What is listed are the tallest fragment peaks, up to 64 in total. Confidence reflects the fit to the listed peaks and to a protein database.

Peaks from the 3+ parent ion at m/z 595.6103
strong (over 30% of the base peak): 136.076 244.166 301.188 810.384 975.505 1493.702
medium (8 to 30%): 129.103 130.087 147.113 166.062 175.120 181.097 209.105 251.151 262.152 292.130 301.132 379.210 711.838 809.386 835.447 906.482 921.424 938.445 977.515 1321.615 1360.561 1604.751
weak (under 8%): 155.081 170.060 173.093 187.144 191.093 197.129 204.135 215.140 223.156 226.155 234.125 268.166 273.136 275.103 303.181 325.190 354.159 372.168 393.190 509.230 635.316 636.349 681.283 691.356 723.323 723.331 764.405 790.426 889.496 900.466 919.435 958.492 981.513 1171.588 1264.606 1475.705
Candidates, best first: {"YQATGSSDPSRPFESR": "confident, 99%"}
Modified residues: none | Calculated mass: 1783.8125 Da | Explained intensity: 42% | Backbone bonds with an ion: 8 of 15 | Measured neutral mass: 1783.809 Da | Order not shown by the fragments: Y1-Q2, S6-D8, P9-R11, P12-E14
Peak assignments: 136.076 immonium Y; 155.081 internal-AT-H2O; 173.093 internal-AT; 175.120 y1; 262.152 y2; 275.103 b2-NH3; 292.130 b2; 635.316 y5; 711.838 y13(2+); 975.505 y8; 1264.606 y11; 1321.615 y12; 1475.705 y14-H2O; 1493.702 y14

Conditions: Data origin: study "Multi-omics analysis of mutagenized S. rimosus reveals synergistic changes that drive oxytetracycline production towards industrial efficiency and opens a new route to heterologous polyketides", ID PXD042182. The biological material was derived from Streptomyces rimosus subsp. rimosus. Experimental condition: material: cells. Proteins were digested with trypsin. The measurements were made on Q Exactive HF. Fragment m/z values are singly charged equivalents where a charge could be assigned, and as recorded otherwise.